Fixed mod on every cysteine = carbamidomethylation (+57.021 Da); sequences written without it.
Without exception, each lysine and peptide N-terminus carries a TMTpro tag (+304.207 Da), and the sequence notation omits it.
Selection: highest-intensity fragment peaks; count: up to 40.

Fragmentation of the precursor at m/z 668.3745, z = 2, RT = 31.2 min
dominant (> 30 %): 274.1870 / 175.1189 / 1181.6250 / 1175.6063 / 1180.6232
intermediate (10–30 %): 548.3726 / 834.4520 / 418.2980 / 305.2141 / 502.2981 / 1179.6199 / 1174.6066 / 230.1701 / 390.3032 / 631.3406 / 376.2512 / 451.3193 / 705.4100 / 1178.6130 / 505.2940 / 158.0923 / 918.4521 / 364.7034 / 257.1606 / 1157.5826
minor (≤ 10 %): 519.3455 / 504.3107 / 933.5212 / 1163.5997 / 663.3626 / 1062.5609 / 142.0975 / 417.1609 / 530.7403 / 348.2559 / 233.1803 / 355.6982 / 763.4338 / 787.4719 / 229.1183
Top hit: ITGEEVEVR
Certainty: 99%
Modified residues: only the fixed ones
Chemical formula: C51[13C]7H99N13[15N]2O20
Cleavages seen: 7 of 8
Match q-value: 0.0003
Order not shown by the fragments: G3-E4
What each peak is: y2 = 274.1870, y1 = 175.1189, a3 = 548.3726, b5 = 834.4520, b1 = 418.2980, cleaved tag = 305.2141, y4 = 502.2981, a1 = 390.3032, y5 = 631.3406, b4 = 705.4100, y1-NH3 = 158.0923, y8 = 918.4521, y2-NH3 = 257.1606, b2 = 519.3455, b6 = 933.5212, b7 = 1062.5609, internal TGEE = 417.1609, internal EV = 229.1183

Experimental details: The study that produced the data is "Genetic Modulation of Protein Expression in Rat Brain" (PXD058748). In terms of species, the sample is from Rattus norvegicus. Sample conditions: material: whole brain. Proteolysis was carried out with trypsin. The measurements used Orbitrap Fusion as the mass spectrometer and HCD for fragmentation.